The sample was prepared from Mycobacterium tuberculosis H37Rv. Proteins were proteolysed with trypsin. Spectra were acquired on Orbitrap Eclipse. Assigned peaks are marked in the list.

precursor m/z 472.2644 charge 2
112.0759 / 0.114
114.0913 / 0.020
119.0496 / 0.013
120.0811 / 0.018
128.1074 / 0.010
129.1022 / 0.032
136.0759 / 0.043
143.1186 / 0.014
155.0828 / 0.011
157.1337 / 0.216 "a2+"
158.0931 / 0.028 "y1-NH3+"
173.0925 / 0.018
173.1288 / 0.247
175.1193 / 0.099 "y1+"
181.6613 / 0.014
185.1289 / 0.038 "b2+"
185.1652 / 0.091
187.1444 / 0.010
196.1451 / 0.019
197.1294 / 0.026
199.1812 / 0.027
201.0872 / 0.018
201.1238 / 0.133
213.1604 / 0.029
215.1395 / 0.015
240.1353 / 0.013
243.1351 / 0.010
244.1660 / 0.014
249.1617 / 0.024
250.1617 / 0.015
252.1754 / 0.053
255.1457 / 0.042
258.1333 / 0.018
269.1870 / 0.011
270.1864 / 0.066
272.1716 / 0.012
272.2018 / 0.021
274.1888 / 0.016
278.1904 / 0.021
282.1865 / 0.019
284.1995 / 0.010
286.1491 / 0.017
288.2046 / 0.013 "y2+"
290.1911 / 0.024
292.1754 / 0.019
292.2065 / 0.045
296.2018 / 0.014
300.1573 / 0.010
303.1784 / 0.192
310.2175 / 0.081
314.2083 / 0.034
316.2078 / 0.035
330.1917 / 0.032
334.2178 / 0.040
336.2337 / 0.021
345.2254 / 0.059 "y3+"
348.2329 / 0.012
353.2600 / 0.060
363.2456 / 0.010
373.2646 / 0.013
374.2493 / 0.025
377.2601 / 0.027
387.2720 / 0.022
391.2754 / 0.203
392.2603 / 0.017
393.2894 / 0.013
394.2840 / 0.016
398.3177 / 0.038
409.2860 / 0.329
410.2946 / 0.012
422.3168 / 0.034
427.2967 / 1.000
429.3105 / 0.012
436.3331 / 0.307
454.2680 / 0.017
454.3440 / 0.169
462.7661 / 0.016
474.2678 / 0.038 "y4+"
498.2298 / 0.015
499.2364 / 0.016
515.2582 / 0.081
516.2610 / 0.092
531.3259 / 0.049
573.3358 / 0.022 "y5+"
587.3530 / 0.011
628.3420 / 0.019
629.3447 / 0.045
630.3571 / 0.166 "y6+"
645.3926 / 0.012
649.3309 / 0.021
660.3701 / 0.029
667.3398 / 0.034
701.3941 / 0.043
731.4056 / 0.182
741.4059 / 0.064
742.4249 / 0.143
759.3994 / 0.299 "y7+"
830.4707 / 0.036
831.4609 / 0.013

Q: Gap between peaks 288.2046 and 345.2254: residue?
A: With a residue mass of 57.0215, glycine (G) matches the gap of 57.0208.

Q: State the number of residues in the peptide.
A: It has 9 residues.

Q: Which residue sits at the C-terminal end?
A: Arginine [R].

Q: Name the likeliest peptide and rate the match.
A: AIEGVEGLR, 0.99

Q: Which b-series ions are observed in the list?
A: b2.